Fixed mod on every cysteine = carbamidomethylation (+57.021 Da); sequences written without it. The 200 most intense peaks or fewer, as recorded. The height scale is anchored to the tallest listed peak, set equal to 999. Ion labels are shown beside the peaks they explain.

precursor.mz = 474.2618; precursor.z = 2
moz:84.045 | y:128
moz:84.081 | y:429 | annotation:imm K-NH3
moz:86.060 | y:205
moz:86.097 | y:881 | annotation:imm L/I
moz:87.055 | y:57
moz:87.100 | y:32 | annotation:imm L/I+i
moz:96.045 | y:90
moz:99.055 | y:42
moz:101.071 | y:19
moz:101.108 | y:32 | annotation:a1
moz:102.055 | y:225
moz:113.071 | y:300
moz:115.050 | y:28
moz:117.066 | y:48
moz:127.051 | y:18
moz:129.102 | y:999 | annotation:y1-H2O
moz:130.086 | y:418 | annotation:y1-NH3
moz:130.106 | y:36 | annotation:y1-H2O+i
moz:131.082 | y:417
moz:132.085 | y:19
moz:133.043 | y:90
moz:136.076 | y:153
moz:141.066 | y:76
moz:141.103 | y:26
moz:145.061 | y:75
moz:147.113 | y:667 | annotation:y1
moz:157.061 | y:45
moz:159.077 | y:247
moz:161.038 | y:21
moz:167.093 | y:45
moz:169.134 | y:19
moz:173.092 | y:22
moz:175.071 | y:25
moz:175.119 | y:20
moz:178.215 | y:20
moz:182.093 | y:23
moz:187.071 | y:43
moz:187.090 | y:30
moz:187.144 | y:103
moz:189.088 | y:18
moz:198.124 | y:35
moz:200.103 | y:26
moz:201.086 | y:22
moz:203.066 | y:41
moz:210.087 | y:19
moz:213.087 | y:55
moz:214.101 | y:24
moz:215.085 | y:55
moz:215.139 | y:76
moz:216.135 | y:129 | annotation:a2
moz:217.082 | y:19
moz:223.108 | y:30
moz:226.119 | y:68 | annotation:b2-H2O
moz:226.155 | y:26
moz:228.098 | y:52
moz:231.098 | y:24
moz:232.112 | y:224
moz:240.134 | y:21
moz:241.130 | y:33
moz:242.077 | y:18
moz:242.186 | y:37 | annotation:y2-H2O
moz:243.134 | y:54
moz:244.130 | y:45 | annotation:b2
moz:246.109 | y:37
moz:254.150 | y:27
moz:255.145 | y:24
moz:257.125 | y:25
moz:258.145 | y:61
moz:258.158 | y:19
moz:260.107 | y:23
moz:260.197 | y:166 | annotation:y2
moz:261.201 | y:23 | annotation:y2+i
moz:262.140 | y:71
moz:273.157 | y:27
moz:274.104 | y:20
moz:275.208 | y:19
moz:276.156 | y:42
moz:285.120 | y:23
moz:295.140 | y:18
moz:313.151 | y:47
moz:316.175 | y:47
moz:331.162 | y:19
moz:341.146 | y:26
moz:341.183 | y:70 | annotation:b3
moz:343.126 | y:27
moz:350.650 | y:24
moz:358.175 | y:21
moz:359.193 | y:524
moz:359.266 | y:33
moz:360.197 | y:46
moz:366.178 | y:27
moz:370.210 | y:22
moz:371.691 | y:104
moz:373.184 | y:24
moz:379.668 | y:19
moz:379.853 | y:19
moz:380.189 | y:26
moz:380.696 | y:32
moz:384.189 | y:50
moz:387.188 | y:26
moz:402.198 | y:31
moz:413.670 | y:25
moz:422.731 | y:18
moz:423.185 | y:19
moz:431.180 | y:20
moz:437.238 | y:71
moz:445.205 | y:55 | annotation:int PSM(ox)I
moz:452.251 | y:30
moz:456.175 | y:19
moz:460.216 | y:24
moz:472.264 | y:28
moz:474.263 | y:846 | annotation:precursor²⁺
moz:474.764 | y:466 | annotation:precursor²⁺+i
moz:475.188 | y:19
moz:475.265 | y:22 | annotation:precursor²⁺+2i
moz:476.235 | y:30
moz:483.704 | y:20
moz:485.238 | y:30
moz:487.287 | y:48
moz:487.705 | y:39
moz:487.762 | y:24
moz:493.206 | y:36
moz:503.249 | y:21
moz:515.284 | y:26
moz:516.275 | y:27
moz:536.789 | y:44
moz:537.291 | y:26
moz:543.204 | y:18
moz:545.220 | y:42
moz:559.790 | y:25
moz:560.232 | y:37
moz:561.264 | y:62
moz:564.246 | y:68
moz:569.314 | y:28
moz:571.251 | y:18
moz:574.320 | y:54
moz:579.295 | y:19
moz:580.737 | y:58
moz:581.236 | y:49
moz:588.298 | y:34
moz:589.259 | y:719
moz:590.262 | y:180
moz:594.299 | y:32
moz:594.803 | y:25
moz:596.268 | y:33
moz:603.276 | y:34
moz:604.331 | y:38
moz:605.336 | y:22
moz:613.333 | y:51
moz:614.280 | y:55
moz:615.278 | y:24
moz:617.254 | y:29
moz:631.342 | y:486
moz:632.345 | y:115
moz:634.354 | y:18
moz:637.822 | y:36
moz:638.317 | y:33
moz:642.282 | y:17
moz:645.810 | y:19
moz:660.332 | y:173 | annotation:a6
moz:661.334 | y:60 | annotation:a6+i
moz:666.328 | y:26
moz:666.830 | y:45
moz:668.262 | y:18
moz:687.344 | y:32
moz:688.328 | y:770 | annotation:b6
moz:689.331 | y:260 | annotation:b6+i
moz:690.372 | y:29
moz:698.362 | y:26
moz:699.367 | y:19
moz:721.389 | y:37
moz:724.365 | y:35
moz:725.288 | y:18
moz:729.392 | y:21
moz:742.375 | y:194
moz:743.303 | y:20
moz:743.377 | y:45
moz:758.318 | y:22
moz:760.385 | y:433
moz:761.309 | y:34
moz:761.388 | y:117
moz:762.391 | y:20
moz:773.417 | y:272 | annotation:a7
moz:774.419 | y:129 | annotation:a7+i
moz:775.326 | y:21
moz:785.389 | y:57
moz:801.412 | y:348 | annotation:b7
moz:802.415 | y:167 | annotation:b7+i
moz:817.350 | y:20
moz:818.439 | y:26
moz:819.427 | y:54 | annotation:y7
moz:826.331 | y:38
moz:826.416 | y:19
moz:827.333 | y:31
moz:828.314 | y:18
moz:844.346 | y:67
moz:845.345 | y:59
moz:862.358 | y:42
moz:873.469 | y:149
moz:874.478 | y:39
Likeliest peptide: KN(deam)PSM(ox)IIK (prob. 0.90)
Formula: C41H74N10O13S | Cleavages seen: 5 of 7 | Measured neutral mass: 946.509 Da

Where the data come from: The material is from Borreliella burgdorferi. Sample details: run type: fraction series; strain: B31-5A4; extract: total proteome, high pH reversed-phase fractionation; fraction: fraction 5.